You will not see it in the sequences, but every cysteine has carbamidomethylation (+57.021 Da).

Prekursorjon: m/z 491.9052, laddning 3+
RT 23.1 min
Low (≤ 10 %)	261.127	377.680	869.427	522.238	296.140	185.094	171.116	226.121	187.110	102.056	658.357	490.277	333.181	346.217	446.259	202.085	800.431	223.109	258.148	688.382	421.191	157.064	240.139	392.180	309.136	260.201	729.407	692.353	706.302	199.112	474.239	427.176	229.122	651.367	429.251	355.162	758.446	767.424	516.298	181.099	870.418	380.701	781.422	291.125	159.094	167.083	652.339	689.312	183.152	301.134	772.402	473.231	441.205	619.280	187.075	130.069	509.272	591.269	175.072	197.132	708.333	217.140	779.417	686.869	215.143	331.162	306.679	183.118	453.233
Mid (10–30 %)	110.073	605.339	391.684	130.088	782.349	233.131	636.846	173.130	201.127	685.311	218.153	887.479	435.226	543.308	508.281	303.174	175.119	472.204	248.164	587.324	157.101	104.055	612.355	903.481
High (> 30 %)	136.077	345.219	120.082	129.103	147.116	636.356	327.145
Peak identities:
ion	m/z
imm. H	110.073
imm. F	120.082
y1-H2O	129.103
y1-NH3	130.088
imm. Y	136.077
y1	147.116
y2	248.164
b3-H2O	291.125
b5-H2O^2	301.134
y5^2	303.174
b3	309.136
y3	345.219
b4	472.204
y4-H2O	490.277
y4	508.281
y5-H2O	587.324
y5	605.339
b5	619.280
b6	782.349
Proposed sequence: GNHYFYSPYPTK, high
Calculated mass: 1472.6725 Da | Explained intensity: 40% | Cleavages seen: 9 of 11 | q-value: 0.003 | Protein match: Dolichyl-diphosphooligosaccharide--protein glycosyltransferase subunit 1 (RPN1, P04843) | Measured neutral mass: 1472.694 Da | Order not shown by the fragments: G1-H3

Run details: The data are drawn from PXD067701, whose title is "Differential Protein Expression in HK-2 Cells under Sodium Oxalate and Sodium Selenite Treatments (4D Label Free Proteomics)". This one is from Homo sapiens. Experimental condition: strain: HK-2; material: cells. Digestion was done with trypsin. MS instrument: Q Exactive | fragmentation: HCD.